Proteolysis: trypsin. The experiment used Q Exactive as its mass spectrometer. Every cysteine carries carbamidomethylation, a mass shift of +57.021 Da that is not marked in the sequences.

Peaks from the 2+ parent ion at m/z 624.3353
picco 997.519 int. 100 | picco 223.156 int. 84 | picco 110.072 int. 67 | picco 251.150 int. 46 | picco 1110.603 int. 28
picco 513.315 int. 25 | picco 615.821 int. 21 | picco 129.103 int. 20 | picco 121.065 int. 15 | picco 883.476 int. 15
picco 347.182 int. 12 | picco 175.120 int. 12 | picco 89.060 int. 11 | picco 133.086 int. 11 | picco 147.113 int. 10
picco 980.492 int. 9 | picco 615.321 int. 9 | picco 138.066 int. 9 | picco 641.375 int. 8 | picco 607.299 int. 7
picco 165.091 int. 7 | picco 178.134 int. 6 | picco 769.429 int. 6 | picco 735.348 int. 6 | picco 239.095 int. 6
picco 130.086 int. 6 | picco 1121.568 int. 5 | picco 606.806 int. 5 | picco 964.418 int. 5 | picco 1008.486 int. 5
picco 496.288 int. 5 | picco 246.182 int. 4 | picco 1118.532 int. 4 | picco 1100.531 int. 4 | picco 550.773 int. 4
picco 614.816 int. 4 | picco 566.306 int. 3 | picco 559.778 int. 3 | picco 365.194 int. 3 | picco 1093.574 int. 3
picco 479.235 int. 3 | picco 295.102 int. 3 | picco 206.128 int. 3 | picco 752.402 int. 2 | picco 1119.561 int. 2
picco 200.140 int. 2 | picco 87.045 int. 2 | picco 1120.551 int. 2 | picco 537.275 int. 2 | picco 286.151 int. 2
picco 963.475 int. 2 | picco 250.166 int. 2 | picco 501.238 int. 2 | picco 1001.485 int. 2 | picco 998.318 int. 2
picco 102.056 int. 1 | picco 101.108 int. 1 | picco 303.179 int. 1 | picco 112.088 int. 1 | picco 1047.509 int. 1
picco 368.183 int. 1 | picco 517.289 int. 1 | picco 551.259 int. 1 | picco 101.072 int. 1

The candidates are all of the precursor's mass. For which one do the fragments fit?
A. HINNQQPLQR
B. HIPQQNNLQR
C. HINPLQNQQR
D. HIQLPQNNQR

Candidate A, HINNQQPLQR.

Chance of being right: 0.99
Ions assigned: 175.120 y1 | 303.179 y2 | 513.315 y4 | 641.375 y5 | 769.429 y6 | 883.476 y7 | 997.519 y8 | 1110.603 y9 | 251.150 b2 | 365.194 b3 | 479.235 b4 | 607.299 b5 | 735.348 b6 | 368.183 b6^2+ | 537.275 b9^2+ | 286.151 y2-NH3 | 496.288 y4-NH3 | 752.402 y6-NH3 | 980.492 y8-NH3 | 1093.574 y9-NH3 | 347.182 b3-H2O | 223.156 a2 | 615.821 prec-NH3^2+ | 101.072 imm(Q) | 110.072 imm(H) | 112.088 imm(R-NH3)